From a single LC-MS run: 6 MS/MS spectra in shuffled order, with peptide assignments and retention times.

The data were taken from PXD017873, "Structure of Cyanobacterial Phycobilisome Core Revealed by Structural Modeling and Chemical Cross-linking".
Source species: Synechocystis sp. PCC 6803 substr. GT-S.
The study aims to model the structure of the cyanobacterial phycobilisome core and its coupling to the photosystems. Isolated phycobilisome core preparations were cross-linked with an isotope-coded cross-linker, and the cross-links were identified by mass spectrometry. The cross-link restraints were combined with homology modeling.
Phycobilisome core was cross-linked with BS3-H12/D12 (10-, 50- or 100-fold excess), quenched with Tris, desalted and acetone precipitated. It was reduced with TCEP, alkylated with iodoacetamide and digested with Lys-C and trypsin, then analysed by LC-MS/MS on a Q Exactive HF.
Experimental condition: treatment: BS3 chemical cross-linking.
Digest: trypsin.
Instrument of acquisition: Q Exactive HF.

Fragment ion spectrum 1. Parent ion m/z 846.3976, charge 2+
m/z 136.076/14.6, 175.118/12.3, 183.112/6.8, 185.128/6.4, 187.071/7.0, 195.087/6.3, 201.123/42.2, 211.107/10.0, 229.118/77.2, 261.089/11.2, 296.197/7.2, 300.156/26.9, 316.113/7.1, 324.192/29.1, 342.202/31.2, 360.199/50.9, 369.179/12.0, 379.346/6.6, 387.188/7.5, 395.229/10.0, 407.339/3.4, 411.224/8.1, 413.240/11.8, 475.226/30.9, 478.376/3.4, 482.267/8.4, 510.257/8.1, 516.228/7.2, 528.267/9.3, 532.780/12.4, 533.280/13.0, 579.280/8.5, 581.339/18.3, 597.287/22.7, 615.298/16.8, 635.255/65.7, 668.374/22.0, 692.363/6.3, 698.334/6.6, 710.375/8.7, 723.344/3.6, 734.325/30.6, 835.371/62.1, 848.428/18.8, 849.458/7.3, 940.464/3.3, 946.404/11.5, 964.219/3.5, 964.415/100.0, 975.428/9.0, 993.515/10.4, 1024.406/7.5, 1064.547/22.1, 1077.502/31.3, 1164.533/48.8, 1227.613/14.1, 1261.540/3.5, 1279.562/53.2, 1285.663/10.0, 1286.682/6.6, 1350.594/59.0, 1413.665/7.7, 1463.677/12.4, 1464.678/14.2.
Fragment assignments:
| m/z | ion |
|---|---|
| 175.118 | y1 |
| 360.199 | y3 |
| 475.226 | y4 |
| 635.255 | y5 |
| 734.325 | y6 |
| 835.371 | y7 |
| 964.415 | y8 |
| 1077.502 | y9 |
| 1164.533 | y10 |
| 1279.562 | y11 |
| 1350.594 | y12 |
| 1463.677 | y13 |
| 229.118 | b2 |
| 342.202 | b3 |
| 413.240 | b4 |
| 528.267 | b5 |
| 615.298 | b6 |
| 946.404 | y8-H2O |
| 1261.540 | y11-H2O |
| 723.344 | y13-H2O++ |
| 211.107 | b2-H2O |
| 324.192 | b3-H2O |
| 395.229 | b4-H2O |
| 510.257 | b5-H2O |
| 597.287 | b6-H2O |
| 710.375 | b7-H2O |
| 940.464 | b9-H2O |
| 201.123 | a2 |
| 185.128 | int IA |
| 187.071 | int AD |
| 300.156 | int IAD |
| 387.188 | int IADS |
| 1464.678 | y13 isotope |
Likeliest peptide: EVIADSIETVC(+57.02)N(+0.98)GQR
Chance of being right: 99%
Retention time: 45.8 min

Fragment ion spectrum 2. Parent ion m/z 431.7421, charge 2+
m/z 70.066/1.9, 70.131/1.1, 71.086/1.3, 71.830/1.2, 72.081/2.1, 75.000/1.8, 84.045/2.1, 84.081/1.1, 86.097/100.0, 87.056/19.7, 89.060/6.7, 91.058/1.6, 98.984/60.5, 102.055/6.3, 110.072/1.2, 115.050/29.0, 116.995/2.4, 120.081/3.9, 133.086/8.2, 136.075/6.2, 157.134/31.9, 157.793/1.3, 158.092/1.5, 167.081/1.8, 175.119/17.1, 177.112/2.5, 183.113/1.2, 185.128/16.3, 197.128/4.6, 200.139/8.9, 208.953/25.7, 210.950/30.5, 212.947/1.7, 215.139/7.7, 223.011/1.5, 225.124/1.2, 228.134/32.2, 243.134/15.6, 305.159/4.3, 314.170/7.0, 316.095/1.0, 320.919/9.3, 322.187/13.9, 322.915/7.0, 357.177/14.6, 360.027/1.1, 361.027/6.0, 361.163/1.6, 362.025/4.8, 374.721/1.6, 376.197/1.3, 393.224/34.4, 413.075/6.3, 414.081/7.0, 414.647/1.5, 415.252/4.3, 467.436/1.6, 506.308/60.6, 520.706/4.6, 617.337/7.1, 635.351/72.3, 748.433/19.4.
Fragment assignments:
| m/z | ion |
|---|---|
| 175.119 | y1 |
| 322.187 | y2 |
| 393.224 | y3 |
| 506.308 | y4 |
| 635.351 | y5 |
| 748.433 | y6 |
| 374.721 | y6++ |
| 115.050 | b1 |
| 228.134 | b2 |
| 357.177 | b3 |
| 158.092 | y1-NH3 |
| 305.159 | y2-NH3 |
| 376.197 | y3-NH3 |
| 617.337 | y5-H2O |
| 87.056 | a1 |
| 200.139 | a2 |
| 157.134 | int LA-CO |
| 185.128 | int LA |
| 215.139 | int LE-CO |
| 225.124 | int LE-H2O |
| 243.134 | int LE |
| 314.170 | int ELA |
| 84.045 | imm E-H2O |
| 86.097 | imm L/I |
| 102.055 | imm E |
| 120.081 | imm F |
Likeliest peptide: (+43.01)-ALELAFR
Chance of being right: 90%
Retention time: 68.8 min

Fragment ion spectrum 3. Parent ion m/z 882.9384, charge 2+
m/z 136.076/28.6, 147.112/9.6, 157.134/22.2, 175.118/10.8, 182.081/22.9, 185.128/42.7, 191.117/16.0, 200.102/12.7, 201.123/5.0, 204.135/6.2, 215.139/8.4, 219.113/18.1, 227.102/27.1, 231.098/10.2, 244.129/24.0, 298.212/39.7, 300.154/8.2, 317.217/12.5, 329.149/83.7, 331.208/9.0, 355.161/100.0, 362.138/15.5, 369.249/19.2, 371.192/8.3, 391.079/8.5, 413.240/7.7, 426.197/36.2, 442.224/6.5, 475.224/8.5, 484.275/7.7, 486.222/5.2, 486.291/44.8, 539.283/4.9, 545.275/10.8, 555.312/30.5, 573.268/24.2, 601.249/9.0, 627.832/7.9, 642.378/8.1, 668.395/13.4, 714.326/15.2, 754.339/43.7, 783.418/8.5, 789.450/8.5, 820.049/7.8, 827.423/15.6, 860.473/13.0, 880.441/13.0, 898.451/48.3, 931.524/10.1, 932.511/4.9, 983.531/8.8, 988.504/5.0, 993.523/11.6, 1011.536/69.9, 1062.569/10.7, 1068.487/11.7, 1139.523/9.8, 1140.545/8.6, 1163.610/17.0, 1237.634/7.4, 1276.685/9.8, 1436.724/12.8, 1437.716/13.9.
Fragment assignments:
| m/z | ion |
|---|---|
| 182.081 | y1 |
| 329.149 | y2 |
| 754.339 | y6 |
| 185.128 | b2 |
| 298.212 | b3 |
| 369.249 | b4 |
| 555.312 | b6 |
| 668.395 | b7 |
| 783.418 | b8 |
| 898.451 | b9 |
| 1011.536 | b10 |
| 1237.634 | b12 |
| 1436.724 | b14 |
| 880.441 | b9-H2O |
| 993.523 | b10-H2O |
| 157.134 | a2 |
| 191.117 | int AF-CO |
| 200.102 | int QA |
| 219.113 | int AF |
| 227.102 | int PE |
| 300.154 | int GEL |
| 355.161 | int PEQ |
| 371.192 | int LAGE |
| 426.197 | int PEQA |
| 573.268 | int PEQAF |
| 136.076 | imm Y |
| 1437.716 | b14 isotope |
Likeliest peptide: AILAGELDDLPEQAFY
Chance of being right: 99%
Retention time: 78.1 min

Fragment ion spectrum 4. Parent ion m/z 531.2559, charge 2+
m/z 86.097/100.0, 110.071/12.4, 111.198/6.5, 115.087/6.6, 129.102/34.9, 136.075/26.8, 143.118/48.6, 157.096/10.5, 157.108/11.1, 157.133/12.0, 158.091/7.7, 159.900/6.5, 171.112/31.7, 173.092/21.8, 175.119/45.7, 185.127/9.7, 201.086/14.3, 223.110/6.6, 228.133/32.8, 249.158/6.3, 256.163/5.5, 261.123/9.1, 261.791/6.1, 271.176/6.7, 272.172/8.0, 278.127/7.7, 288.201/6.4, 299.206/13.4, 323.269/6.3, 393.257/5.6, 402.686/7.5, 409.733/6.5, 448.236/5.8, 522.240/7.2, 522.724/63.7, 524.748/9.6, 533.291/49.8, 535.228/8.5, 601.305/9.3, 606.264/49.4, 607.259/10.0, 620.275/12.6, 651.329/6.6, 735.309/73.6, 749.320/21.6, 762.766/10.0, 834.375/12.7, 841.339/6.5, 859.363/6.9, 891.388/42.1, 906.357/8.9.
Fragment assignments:
| m/z | ion |
|---|---|
| 175.119 | y1 |
| 278.127 | y2 |
| 535.228 | y4 |
| 606.264 | y5 |
| 735.309 | y6 |
| 834.375 | y7 |
| 891.388 | y8 |
| 171.112 | b2 |
| 228.133 | b3 |
| 157.108 | y1-H2O |
| 158.091 | y1-NH3 |
| 143.118 | a2 |
| 522.240 | parent-H2O++ |
| 129.102 | int GV-CO |
| 157.096 | int GV |
| 173.092 | int EA-CO |
| 201.086 | int EA |
| 86.097 | imm L/I |
Likeliest peptide: GLGVEAQECR
Chance of being right: 99%
Retention time: 30.2 min

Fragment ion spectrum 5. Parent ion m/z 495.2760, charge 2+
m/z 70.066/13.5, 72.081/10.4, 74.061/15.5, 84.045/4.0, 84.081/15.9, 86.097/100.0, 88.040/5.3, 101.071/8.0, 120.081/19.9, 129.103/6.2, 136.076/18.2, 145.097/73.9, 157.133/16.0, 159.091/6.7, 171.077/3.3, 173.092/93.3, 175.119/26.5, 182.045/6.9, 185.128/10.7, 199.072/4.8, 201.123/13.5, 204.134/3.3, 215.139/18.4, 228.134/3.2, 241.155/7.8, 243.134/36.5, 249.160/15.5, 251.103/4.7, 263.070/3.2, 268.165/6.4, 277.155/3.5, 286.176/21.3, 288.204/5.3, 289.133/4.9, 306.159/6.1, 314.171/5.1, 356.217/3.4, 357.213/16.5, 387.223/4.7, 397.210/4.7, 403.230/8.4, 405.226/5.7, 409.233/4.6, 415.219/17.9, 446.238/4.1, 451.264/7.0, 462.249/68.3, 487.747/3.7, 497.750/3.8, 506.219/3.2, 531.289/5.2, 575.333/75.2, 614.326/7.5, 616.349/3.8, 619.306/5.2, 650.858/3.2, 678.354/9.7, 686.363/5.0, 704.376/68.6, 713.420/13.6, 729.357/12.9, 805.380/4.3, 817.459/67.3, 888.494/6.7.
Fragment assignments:
| m/z | ion |
|---|---|
| 175.119 | y1 |
| 306.159 | y2 |
| 405.226 | y3 |
| 462.249 | y4 |
| 575.333 | y5 |
| 704.376 | y6 |
| 817.459 | y7 |
| 409.233 | y7++ |
| 888.494 | y8 |
| 173.092 | b2 |
| 286.176 | b3 |
| 415.219 | b4 |
| 289.133 | y2-NH3 |
| 686.363 | y6-H2O |
| 268.165 | b3-H2O |
| 397.210 | b4-H2O |
| 74.061 | a1 |
| 145.097 | a2 |
| 387.223 | a4 |
| 157.133 | int AL-CO |
| 185.128 | int AL |
| 215.139 | int LE-CO |
| 243.134 | int LE |
| 314.171 | int ALE |
| 356.217 | int LEI |
| 72.081 | imm V |
| 84.045 | imm E-H2O |
| 86.097 | imm L/I |
Likeliest peptide: TALEIGVMR
Chance of being right: 99%
Retention time: 47.6 min

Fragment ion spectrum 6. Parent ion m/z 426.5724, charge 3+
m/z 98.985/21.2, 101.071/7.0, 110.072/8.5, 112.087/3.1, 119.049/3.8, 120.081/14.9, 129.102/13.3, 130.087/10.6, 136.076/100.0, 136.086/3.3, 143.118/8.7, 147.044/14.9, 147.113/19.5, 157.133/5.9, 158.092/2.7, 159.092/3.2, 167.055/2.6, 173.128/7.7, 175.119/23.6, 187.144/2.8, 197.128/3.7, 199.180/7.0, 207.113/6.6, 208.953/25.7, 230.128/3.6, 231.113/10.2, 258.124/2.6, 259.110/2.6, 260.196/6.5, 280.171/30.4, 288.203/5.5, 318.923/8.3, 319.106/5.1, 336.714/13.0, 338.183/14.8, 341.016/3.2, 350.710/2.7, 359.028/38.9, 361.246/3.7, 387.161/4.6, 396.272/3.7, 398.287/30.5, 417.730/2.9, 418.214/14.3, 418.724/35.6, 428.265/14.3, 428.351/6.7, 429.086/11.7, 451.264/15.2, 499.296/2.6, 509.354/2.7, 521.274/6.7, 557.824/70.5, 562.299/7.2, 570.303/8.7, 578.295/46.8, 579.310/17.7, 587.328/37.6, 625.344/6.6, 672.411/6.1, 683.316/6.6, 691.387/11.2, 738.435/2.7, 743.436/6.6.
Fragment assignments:
| m/z | ion |
|---|---|
| 147.113 | y1 |
| 260.196 | y2 |
| 361.246 | y3 |
| 521.274 | y4 |
| 578.295 | y5 |
| 451.264 | y8++ |
| 557.824 | y10++ |
| 587.328 | b5 |
| 350.710 | b6++ |
| 129.102 | y1-H2O |
| 130.087 | y1-NH3 |
| 570.303 | b5-NH3 |
| 319.106 | int GC(+57.02)T |
| 112.087 | imm R-NH3 |
| 136.076 | imm Y |
Likeliest peptide: YGRPLLGC(+57.02)TIK
Chance of being right: 99%
Retention time: 39.4 min